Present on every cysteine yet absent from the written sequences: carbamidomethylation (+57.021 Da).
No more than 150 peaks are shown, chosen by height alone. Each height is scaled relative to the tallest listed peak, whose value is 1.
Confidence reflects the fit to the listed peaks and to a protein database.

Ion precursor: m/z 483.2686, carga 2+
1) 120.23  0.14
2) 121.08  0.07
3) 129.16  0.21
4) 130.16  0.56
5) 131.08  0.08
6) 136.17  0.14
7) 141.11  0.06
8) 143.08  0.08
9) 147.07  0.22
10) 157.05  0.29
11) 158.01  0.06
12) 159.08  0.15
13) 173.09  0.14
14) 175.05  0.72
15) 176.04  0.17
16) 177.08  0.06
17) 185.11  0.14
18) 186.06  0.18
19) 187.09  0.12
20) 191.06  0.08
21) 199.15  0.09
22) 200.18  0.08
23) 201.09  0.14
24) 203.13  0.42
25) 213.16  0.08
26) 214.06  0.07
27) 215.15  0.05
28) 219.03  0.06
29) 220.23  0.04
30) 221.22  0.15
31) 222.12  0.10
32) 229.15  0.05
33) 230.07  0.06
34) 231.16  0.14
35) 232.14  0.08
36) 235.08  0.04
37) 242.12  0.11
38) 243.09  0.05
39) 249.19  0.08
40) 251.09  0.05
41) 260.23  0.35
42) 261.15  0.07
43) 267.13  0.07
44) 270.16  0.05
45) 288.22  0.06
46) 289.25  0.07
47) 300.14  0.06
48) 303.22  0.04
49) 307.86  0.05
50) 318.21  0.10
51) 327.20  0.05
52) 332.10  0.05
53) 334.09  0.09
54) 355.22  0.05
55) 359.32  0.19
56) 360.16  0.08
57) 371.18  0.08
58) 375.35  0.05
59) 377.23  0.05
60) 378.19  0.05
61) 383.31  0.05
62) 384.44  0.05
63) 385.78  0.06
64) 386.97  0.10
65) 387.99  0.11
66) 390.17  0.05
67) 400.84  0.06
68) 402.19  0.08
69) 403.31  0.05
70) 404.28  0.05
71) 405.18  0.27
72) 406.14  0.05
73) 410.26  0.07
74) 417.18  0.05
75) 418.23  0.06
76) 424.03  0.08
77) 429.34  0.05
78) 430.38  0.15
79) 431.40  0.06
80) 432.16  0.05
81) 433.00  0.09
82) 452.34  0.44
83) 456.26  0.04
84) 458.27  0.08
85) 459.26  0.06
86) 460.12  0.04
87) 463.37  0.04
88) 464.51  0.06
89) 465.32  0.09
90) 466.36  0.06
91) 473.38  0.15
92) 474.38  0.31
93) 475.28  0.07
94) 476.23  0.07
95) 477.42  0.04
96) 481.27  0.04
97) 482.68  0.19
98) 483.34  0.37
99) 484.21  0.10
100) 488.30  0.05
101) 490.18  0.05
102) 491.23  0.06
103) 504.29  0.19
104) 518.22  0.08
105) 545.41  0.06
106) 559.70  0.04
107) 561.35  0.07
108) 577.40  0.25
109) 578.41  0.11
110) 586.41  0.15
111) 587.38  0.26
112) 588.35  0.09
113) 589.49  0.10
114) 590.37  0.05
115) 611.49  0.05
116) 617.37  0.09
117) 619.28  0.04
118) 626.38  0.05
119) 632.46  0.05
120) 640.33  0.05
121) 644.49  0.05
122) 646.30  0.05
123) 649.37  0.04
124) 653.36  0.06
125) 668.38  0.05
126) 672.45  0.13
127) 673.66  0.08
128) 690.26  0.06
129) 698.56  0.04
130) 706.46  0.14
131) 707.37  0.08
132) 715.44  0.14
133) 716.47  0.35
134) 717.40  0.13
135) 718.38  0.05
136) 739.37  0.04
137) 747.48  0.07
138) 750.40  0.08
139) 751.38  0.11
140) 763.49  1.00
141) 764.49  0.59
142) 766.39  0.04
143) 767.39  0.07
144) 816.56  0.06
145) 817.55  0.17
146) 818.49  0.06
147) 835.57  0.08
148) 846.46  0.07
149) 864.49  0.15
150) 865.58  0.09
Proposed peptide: TTGEFAVLK
Probability: 99%
PTMs: none
Molecular formula: C44H72N10O14
Calculated mass: 964.5229 Da
Precursor mass error: -0.3 ppm
Measured neutral mass: 964.523 Da
Termini: one end was not made by the enzyme
Assignments:
mz,ion
120.23,imm F
129.16,y(1)-H2O
130.16,y(1)-NH3
147.07,y(1)
175.05,a(2)
185.11,b(2)-H2O
203.13,b(2)
242.12,b(3)-H2O
260.23,y(2)
359.32,y(3)
371.18,b(4)-H2O
430.38,y(4)
431.40,y(4) 13C
433.00,y(8)++
474.38,parent-H2O++
518.22,b(5)-H2O
577.40,y(5)
578.41,y(5) 13C
706.46,y(6)
707.37,y(6) 13C
763.49,y(7)
764.49,y(7) 13C
846.46,y(8)-H2O
864.49,y(8)
865.58,y(8) 13C

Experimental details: Peptides were generated by digestion with trypsin. Mass spectrometer: Orbitrap Fusion. Fragmentation method: HCD. Low-resolution MS/MS; allow 0.5 m/z on fragment masses.